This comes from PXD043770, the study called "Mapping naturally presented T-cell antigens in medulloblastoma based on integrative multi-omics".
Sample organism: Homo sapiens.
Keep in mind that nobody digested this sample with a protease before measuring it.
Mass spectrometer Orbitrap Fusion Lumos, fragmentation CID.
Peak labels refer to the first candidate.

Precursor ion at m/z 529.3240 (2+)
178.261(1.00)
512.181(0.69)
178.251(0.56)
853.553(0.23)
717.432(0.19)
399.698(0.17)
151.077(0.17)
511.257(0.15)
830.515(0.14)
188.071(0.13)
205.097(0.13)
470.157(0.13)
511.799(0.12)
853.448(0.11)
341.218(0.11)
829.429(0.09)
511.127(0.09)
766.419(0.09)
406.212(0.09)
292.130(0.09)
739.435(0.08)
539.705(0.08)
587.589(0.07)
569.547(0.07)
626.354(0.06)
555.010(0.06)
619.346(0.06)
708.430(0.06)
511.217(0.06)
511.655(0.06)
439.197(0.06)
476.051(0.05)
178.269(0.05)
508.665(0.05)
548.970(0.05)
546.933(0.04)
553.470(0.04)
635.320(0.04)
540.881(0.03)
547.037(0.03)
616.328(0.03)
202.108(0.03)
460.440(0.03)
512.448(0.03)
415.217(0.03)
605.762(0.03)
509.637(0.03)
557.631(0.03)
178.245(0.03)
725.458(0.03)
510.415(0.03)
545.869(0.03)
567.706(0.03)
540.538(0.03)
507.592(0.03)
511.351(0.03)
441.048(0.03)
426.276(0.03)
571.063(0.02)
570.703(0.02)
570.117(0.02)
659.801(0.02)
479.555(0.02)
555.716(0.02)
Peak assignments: 853.553 is b8 | 717.432 is y6 | 830.515 is y7 | 205.097 is y1 | 341.218 is b3 | 708.430 is b7-NH3 | 725.458 is b7
Peptide matches: {"NLIGTILKW": "probable, 90%"}
Calculated monoisotopic mass: 1056.6332 Da | Precursor error: +0.3 ppm | Explained intensity: 14% | Source protein: Rapamycin-insensitive companion of mTOR (RICTOR, Q6R327) | Residues: 549-557 | Taxon: Homo sapiens
Likely also present: EVPPPVFSW/2 at m/z 529.27, with 292.130 is y2 | 439.197 is y3 | 619.346 is b6 | 635.320 is y5 | 766.419 is b7 | 829.429 is y7 | 853.448 is b8